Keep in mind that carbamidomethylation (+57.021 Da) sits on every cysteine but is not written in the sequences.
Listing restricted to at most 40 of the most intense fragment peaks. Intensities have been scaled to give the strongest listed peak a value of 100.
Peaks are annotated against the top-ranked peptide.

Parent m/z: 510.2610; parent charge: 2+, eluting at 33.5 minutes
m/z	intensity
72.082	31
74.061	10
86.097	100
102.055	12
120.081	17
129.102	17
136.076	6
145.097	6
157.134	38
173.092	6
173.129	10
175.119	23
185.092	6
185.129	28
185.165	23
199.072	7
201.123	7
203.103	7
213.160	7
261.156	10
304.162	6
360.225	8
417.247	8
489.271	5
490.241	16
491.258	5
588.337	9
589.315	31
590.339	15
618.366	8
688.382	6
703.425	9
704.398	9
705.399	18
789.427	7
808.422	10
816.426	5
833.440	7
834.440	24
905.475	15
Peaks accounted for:
- 72.082: imm V
- 74.061: imm T
- 102.055: a1
- 175.119: y1
- 203.103: a2
- 304.162: y2
- 490.241: y3
- 589.315: y4
- 688.382: y5
- 789.427: y6
Proposed peptides: {"ETTVVWER": "99%"}
Calculated mass: 1018.5084 Da
Precursor mass error: -0.9 ppm
Bond coverage: 6 of 7
Further peaks fit a co-eluting peptide: ESVIVEVGGK, 2+, precursor 508.79. Ions: y3 261.156, y4 360.225, y5 489.271, y6 588.337

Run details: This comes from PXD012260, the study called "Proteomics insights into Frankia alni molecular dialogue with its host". The sample analysed here came from Frankia alni ACN14a. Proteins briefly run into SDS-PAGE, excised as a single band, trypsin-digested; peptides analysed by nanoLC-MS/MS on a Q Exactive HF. Experimental condition: strain: ACN14a. Cleaved with trypsin.